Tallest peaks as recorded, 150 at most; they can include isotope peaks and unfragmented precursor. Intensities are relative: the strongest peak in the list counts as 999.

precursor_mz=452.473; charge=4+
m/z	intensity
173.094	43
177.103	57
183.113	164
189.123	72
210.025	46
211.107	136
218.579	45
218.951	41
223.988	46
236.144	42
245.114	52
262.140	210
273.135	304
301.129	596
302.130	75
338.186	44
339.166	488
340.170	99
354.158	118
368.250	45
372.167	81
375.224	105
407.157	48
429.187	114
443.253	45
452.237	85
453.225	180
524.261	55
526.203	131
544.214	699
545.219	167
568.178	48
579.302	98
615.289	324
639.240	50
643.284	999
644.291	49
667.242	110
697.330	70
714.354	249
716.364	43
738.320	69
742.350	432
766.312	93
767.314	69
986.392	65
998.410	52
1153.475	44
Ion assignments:
* 262.140 = y2+ +DK
* 375.224 = y3+ +I
* 301.129 = b2+ +HY
* 372.167 = b3+ +A
* 429.187 = b4+ +G
* 568.178 = b5+ +D[Cation:Al]
* 667.242 = b6+ +V
* 766.312 = b7+ +V
* 245.114 = y2-NH3+
* 338.186 = y6-NH3++
* 354.158 = b3-H2O+
* 273.135 = a2+
* 738.320 = a7+
* 302.130 = b2+ iso1
* 767.314 = b7+ iso1
Peptide call: HYAGDVVYSVIGFIDK, carrying an aluminium ion in place of three protons (+23.958 Da) at an undetermined site
Match confidence: 0.90
Neutral mass: 1805.863 Da

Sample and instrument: The sample comes from Homo sapiens. Sample conditions: strain: HEK293T; material: cells; genotype: overexpression of GFP-USF2; treatment: GFP-Trap pull-down (bait GFP-USF2); extract: GFP-Trap eluate. The digesting enzyme was trypsin. Mass spectrometer: Orbitrap Exploris 240. Fragmentation method: HCD.